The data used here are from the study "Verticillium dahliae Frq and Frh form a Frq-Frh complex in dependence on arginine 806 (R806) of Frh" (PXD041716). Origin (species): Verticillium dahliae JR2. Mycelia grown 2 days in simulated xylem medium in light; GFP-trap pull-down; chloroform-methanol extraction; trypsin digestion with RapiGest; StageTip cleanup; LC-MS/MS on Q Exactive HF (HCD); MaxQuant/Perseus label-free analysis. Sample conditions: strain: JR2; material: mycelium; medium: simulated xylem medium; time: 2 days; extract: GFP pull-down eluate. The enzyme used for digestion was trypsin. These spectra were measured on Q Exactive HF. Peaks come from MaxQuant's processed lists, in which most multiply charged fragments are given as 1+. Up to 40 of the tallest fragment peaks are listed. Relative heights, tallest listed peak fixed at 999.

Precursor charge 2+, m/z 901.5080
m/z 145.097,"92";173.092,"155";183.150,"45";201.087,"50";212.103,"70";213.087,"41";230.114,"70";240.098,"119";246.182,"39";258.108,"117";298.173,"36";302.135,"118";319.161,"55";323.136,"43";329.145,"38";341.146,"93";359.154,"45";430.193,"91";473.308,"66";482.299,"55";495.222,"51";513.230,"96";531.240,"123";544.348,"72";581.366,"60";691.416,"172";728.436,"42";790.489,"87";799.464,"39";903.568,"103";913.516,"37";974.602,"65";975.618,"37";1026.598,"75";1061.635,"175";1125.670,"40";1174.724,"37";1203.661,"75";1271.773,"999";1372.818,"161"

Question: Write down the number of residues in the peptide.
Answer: Peptide length = 17 residues.

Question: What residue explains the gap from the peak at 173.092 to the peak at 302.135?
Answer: Gap of 129.043 observed, consistent with residue mass 129.043 for glutamate (E).

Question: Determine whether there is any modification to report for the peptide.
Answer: No, there is none to report.

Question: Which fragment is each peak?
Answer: 246.182 y2 +VK, 473.308 y4 +NL, 544.348 y5 +A, 691.416 y6 +F, 790.489 y7 +V, 903.568 y8 +L, 974.602 y9 +A, 1061.635 y10 +S, 1174.724 y11 +L, 1271.773 y12 +P, 1372.818 y13 +T, 173.092 b2 +TA, 302.135 b3 +E, 430.193 b4 +Q, 531.240 b5 +T, 513.230 b5-H2O, 145.097 a2, 201.087 internal AE, 212.103 internal QT-H2O, 230.114 internal QT, 240.098 internal EQ-H2O, 258.108 internal EQ, 329.145 internal AEQ, 341.146 internal EQT-H2O, 359.154 internal EQT, 482.299 internal PLSAL, 581.366 internal PLSALV

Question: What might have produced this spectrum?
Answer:
* TAEQTPLSALVFANLVK, probability 99%